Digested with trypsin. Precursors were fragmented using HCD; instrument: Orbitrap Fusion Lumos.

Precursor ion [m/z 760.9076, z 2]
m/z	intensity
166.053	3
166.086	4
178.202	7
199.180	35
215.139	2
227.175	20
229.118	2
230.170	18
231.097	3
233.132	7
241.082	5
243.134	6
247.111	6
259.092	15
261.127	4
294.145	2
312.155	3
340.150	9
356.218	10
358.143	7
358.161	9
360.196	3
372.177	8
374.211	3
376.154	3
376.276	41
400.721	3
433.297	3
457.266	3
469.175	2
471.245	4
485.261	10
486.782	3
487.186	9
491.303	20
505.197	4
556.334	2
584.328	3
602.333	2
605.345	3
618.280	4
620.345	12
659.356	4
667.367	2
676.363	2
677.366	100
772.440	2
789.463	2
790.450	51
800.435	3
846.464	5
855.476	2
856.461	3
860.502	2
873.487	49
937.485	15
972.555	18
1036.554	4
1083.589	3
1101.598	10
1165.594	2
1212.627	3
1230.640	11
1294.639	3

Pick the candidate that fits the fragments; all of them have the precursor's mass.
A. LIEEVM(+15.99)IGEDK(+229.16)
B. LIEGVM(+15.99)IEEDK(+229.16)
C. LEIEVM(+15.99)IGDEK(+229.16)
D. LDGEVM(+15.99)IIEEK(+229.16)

A; LIEEVM(+15.99)IGEDK(+229.16). Matched ions (b and y): 13 for A, 9 for B, 11 for C and 2 for D.

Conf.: high, 99%
Assigned peaks:
199.180	a2
215.139	internal-IE-CO
227.175	b2
229.118	internal-EV
230.170	whole tag
231.097	internal-EE-CO
233.132	internal-M(+15.99)I-CO
241.082	internal-EE-H2O
243.134	internal-IE
247.111	internal-VM(+15.99)
259.092	internal-EE
261.127	internal-M(+15.99)I
340.150	internal-EEV-H2O
356.218	b3
358.143	internal-EVM(+15.99)-H2O
358.161	internal-EEV
360.196	internal-VM(+15.99)I
372.177	internal-IEE
376.154	internal-EVM(+15.99)
376.276	y1
457.266	a4
471.245	internal-IEEV
485.261	b4
491.303	y2
505.197	internal-EEVM(+15.99)
556.334	a5
584.328	b5
602.333	y3-H2O
620.345	y3
659.356	y4-H2O
667.367	b6-CH4SO
677.366	y4
772.440	y5-H2O
790.450	y5
873.487	y6-CH4SO
937.485	y6
972.555	y7-CH4SO
1036.554	y7
1101.598	y8-CH4SO
1165.594	y8
1230.640	y9-CH4SO
1294.639	y9